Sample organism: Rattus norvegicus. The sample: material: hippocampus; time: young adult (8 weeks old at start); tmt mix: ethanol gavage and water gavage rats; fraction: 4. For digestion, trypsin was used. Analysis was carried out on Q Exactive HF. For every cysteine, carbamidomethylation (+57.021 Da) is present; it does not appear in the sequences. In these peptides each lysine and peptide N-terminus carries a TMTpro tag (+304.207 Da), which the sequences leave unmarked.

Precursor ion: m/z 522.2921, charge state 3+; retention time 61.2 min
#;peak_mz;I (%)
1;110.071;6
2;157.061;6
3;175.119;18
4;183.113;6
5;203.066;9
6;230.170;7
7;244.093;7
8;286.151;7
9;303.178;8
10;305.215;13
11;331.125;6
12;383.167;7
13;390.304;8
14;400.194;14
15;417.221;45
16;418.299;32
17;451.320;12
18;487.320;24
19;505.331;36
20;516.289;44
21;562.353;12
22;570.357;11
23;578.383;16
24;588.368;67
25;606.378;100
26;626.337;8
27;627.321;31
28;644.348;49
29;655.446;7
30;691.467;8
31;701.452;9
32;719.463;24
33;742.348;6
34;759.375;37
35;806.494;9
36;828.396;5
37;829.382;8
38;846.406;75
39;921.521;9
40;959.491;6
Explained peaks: 175.119 = y1 +R, 303.178 = y2 +Q, 417.221 = y3 +N, 516.289 = y4 +V, 644.348 = y5 +Q, 759.375 = y6 +D, 846.406 = y7 +S, 959.491 = y8 +L, 418.299 = b1 +L, 505.331 = b2 +S, 606.378 = b3 +T, 719.463 = b4 +L, 806.494 = b5 +S, 921.521 = b6 +D, 286.151 = y2-NH3, 400.194 = y3-NH3, 627.321 = y5-NH3, 742.348 = y6-NH3, 828.396 = y7-H2O, 829.382 = y7-NH3, 487.320 = b2-H2O, 588.368 = b3-H2O, 701.452 = b4-H2O, 390.304 = a1, 578.383 = a3, 691.467 = a4, 203.066 = internal-SD, 244.093 = internal-DQ, 331.125 = internal-SDQ, 305.215 = whole tag
Top candidate: LSTLSDQVNQR [firm, 99%]
Mods: only the fixed ones
Formula: C59[13C]7H114N18[15N]2O23
Monoisotopic mass: 1563.8541 Da
Precursor error: +0.2 ppm
Share of listed intensity explained: 90%
Bond coverage: 10 of 10
Order not shown by the fragments: none